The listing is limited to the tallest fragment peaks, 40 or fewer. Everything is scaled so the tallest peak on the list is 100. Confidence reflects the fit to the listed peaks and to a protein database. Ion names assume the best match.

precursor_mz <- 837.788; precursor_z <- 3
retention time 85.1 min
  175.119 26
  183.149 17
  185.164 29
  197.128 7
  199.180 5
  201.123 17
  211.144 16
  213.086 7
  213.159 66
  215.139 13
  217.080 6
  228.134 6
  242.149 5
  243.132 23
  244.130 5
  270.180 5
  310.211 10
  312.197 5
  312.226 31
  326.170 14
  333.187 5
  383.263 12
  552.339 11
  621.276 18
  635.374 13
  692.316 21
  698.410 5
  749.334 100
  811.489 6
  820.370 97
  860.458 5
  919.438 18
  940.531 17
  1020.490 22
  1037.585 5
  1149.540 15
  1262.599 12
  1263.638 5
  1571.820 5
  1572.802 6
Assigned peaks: 175.119 (y1) | 333.187 (y3) | 621.276 (y5) | 692.316 (y6) | 749.334 (y7) | 820.370 (y8) | 919.438 (y9) | 1020.490 (y10) | 1149.540 (y11) | 1262.599 (y12) | 1571.820 (y15) | 213.159 (b2) | 312.226 (b3) | 698.410 (b7) | 811.489 (b8) | 940.531 (b9) | 1037.585 (b10) | 185.164 (a2) | 183.149 (int. PI-CO) | 201.123 (int. TV) | 211.144 (int. PI) | 215.139 (int. EL-CO) | 217.080 (int. SE) | 228.134 (int. VAG) | 243.132 (int. EL) | 270.180 (int. VVA) | 310.211 (int. PIV) | 383.263 (int. LVVA) | 552.339 (int. PIVLE)
Potential peptides:
  VLVVASELEPIVLETVAGAC(+57.02)QSAR 0.99
Monoisotopic mass: 2510.3414 Da | Matched intensity: 89% | Cleavages seen: 16 of 23 | Source protein: THIF-type NAD/FAD binding fold domain-containing protein (PTTT1_LOCUS22841, A0A8J9S941) | Organism: Phaeodactylum tricornutum | Observed mass: 2510.342 Da | Order not shown by the fragments: V1-L2, V4-E7, I11-V12, C20-Q21, S22-A23

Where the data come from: Species sampled: Phaeodactylum tricornutum. Experimental condition: material: cells. Peptides were produced with trypsin as the protease. The data come from Q Exactive Plus.